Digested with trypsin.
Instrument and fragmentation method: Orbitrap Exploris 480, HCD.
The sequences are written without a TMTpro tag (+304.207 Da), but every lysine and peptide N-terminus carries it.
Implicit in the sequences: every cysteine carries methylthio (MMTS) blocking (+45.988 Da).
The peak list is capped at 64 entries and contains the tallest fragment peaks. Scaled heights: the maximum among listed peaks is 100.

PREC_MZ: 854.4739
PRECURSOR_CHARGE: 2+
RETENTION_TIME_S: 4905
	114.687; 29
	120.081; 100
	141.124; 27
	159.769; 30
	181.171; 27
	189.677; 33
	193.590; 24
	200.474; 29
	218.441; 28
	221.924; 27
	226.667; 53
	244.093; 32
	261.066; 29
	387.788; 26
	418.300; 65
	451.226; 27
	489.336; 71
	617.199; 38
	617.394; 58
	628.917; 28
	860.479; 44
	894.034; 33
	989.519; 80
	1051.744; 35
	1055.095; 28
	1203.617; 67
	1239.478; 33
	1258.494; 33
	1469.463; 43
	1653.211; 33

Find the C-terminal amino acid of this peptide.
Leucine or isoleucine (L/I).

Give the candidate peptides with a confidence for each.
LAQENEVDFILL, 99%

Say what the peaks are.
418.30 b1, 489.34 b2, 617.39 b3, 860.48 b5, 989.52 b6, 1203.62 b8, 244.09 internal EN, 120.08 Imm-F

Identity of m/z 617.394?
You are looking at b3 at m/z 617.394, which corresponds to the first 3 residues (LAQ), charge 1+.

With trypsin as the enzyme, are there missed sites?
No missed cleavages.

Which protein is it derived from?
Double-strand break repair protein MRE11 (MRE11, P49959), residues 46 to 57.

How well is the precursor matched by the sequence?
From the calculated m/z, 854.4780, an error of -4.9 ppm follows.